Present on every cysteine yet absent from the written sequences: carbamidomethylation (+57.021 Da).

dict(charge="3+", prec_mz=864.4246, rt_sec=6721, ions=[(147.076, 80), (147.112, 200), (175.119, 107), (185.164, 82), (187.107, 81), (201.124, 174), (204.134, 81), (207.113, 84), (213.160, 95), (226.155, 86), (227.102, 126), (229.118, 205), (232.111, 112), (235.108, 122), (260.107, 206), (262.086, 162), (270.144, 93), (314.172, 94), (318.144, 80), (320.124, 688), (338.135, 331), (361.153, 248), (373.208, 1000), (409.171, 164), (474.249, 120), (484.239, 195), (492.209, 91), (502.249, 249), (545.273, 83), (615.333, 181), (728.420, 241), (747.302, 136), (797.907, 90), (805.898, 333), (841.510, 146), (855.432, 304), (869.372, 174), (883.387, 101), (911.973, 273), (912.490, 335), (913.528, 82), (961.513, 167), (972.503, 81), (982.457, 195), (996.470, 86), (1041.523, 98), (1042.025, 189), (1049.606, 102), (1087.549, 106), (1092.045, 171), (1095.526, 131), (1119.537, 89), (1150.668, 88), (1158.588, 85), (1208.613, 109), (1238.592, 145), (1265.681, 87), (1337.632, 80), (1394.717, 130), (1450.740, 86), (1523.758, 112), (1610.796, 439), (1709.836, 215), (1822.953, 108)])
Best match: SSYATCVLVSEEDTHAIIIEPEK
Match probability: 99%
Also possible: none
Modifications: only the fixed ones
Molecular formula: C112H179N27O41S
Monoisotopic mass: 2590.2472 Da
Error: +1.8 ppm
Matched intensity: 70%
Cleavages seen: 17 of 22
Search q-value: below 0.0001
Protein: Fructose-1,6-bisphosphatase 1 (Fbp1, P19112)
Position in protein: 88-110
Precursor neutral mass: 2590.252 Da
Order not fixed by the main ion series: S1-Y3, D13-T14, H15-A16, P21-E22
Peak assignments: 147.076 a2 | 147.112 y1 | 185.164 int VL-CO | 187.107 y3++ | 207.113 int YA-CO | 213.160 int VL | 227.102 int EP | 232.111 int CV-CO | 235.108 int YA | 260.107 int CV | 262.086 int TC | 320.124 b3-H2O | 338.135 b3 | 361.153 int TCV | 373.208 y3 | 409.171 b4 | 484.239 y4-H2O | 492.209 b5-H2O | 502.249 y4 | 615.333 y5 | 728.420 y6 | 805.898 y14++ | 841.510 y7 | 855.432 y15++ | 911.973 y16++ | 961.513 y17++ | 1041.523 y18++ | 1042.025 y18++ M+1 | 1049.606 y9 | 1092.045 y19++ | 1265.681 y11 | 1394.717 y12 | 1523.758 y13 | 1610.796 y14 | 1709.836 y15 | 1822.953 y16

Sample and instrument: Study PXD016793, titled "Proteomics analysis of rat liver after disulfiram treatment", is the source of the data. Organism: Rattus norvegicus. Sample conditions: strain: Sprague-Dawley; material: liver; treatment: disulfiram; dose: 100 mg/kg body weight; medium: standard diet; time: 12 weeks. Digestion enzyme: trypsin. Fragmentation was carried out by HCD, with Q Exactive as the instrument.